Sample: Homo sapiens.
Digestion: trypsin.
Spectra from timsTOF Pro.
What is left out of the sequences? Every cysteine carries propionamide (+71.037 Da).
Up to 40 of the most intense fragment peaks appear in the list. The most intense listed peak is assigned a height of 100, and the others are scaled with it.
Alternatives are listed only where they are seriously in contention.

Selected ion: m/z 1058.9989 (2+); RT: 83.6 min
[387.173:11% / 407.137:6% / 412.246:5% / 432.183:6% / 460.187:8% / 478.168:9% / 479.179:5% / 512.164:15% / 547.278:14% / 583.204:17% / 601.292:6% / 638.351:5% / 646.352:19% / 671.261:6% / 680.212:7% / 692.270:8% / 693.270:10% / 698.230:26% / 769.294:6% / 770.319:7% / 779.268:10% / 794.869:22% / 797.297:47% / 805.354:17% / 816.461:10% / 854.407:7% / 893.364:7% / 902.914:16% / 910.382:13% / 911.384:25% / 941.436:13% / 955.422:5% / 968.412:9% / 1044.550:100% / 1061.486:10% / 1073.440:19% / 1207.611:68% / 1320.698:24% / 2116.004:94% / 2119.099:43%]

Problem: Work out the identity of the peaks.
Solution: 460.187 is internal CADV | 512.164 is b3 | 547.278 is y5 | 583.204 is b4 | 646.352 is y6 | 680.212 is b5-H2O | 698.230 is b5 | 797.297 is b6 | 816.461 is y8 | 910.382 is b7 | 1044.550 is y10 | 1073.440 is b8 | 1207.611 is y11 | 1320.698 is y12

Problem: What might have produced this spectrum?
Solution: CYCADVIYPMAVVATAER (99%)